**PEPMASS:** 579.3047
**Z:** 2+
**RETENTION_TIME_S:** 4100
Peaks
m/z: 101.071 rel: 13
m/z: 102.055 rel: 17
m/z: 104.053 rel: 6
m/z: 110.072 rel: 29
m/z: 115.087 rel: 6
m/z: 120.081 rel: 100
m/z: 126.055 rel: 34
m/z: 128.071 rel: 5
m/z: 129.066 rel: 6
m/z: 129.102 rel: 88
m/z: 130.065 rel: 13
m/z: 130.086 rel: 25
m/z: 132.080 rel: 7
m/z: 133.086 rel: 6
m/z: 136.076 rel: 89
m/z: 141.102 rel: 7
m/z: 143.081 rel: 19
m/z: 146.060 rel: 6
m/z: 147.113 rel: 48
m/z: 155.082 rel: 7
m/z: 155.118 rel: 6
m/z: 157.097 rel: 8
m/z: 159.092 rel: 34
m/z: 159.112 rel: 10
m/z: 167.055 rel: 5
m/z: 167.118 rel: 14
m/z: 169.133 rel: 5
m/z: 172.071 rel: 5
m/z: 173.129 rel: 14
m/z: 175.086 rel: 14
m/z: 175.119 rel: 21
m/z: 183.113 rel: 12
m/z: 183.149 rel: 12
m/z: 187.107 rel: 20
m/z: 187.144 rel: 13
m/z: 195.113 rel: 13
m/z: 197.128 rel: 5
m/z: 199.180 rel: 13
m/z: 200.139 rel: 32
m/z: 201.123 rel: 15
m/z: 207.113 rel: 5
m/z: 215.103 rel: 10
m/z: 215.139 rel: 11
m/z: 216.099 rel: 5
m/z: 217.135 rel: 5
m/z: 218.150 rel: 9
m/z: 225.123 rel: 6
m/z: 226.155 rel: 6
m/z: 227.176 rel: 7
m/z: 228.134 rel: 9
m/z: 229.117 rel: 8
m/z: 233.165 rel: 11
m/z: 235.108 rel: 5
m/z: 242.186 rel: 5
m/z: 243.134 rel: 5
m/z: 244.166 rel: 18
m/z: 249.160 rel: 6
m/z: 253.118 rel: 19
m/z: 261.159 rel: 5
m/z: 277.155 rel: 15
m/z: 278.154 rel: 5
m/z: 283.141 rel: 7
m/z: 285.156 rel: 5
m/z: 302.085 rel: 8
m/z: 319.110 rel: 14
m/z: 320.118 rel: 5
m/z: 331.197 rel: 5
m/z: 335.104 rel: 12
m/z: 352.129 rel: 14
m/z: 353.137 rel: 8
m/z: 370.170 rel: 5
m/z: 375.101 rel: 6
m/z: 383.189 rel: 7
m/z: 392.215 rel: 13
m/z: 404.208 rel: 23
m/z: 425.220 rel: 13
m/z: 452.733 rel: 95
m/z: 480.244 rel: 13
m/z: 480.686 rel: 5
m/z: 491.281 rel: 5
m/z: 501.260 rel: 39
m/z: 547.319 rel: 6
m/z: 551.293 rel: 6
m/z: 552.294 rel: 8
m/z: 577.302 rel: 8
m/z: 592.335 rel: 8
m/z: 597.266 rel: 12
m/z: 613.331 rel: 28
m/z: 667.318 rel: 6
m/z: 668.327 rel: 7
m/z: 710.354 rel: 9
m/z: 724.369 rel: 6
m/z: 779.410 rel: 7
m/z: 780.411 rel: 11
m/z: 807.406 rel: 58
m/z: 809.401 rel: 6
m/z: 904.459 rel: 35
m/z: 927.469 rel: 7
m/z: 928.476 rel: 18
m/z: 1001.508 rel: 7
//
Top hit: GVPPPIGDFMK
Match confidence: high
Mods: none | Calculated monoisotopic mass: 1156.5951 Da | Error: -0.2 ppm | Intensity explained: 39% | Source protein: Nucleosomal histone kinase 1 (ball, Q7KRY6) | Residues: 298-308
Explained peaks: 104.053: imm M, 120.081: imm F, 129.102: a2, 130.086: y1-NH3, 147.113: y1, 157.097: b2, 226.155: a3, 278.154: y2, 404.208: y7^2, 425.220: y3, 452.733: y8^2, 480.244: internal PPIGD, 501.260: y9^2, 577.302: internal PPPIGD, 597.266: y5, 710.354: y6, 807.406: y7, 904.459: y8, 1001.508: y9

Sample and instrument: The biological material was derived from Drosophila melanogaster. Proteolytic enzyme: trypsin. The mass spectrometer used was Q Exactive, with HCD as the fragmentation method.